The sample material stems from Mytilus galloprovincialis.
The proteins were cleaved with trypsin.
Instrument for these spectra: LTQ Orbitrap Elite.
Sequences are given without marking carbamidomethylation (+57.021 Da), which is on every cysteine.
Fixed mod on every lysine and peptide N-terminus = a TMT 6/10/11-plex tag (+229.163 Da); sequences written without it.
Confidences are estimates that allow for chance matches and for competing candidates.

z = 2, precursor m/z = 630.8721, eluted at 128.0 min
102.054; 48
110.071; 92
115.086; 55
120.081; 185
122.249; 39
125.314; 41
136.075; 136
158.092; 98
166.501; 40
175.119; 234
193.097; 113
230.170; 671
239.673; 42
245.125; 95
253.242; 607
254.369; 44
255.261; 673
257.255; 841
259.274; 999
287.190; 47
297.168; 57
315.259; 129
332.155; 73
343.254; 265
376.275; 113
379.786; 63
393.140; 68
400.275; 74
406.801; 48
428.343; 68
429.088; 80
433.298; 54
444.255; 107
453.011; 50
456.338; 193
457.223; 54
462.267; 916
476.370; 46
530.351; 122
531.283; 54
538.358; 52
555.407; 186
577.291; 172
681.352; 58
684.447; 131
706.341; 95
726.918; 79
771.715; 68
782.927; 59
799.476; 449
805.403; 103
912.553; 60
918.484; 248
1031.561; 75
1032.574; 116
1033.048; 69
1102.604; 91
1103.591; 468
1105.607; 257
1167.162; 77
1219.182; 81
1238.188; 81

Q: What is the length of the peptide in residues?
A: The peptide has 9 residues.

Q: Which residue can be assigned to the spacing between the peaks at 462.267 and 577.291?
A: The distance between the peaks is 115.024, which fits the residue mass of asparagine (N) with deamidation, 115.027.

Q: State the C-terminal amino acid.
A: Arginine, written R.

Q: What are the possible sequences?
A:
1) LIVEN(+0.98)LSSR | near certain

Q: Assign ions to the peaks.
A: 175.119 = y1, 462.267 = y4, 577.291 = y5, 706.341 = y6, 805.403 = y7, 918.484 = y8, 343.254 = b1, 456.338 = b2, 555.407 = b3, 684.447 = b4, 799.476 = b5, 912.553 = b6, 158.092 = y1-NH3, 245.125 = y2-NH3, 332.155 = y3-NH3, 444.255 = y4-H2O, 315.259 = a1, 428.343 = a2, 102.054 = immonium E, 230.170 = whole tag

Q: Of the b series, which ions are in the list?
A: b1, b2, b3, b4, b5 and b6.